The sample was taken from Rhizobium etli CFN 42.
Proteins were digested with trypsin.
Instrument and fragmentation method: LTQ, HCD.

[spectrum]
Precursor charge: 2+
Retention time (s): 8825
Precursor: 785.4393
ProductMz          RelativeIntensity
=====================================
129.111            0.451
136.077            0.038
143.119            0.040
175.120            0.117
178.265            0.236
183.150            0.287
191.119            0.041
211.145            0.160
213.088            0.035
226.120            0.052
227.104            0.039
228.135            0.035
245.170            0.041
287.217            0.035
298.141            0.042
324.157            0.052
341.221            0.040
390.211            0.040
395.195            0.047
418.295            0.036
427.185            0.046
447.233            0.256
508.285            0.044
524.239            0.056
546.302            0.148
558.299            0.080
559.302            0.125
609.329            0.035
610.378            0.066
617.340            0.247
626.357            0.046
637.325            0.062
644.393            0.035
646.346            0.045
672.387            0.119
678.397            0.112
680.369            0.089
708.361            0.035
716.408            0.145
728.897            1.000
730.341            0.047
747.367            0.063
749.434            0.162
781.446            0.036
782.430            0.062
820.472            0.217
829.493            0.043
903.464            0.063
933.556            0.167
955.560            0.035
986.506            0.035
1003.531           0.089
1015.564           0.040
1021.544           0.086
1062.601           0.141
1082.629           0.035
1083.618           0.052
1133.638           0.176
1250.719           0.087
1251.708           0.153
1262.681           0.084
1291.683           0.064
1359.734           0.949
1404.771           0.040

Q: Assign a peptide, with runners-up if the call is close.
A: LPPEAELAAGIYAVR - 99%

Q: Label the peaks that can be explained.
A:
* 136.077 = imm Y
* 175.120 = y1+
* 183.150 = a2+
* 211.145 = b2+
* 227.104 = int PE
* 298.141 = int PEA
* 324.157 = int PPE
* 395.195 = int PPEA
* 427.185 = int PEAE
* 524.239 = int PPEAE
* 609.329 = a6+
* 637.325 = b6+
* 678.397 = y6+
* 680.369 = y13++
* 728.897 = y14++
* 749.434 = y7+
* 820.472 = y8+
* 933.556 = y9+
* 1133.638 = y11+
* 1262.681 = y12+
* 1359.734 = y13+

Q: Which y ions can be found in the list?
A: y1, y6, y7, y8, y9, y11, y12, y13 and y14.

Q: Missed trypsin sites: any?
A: No missed cleavages.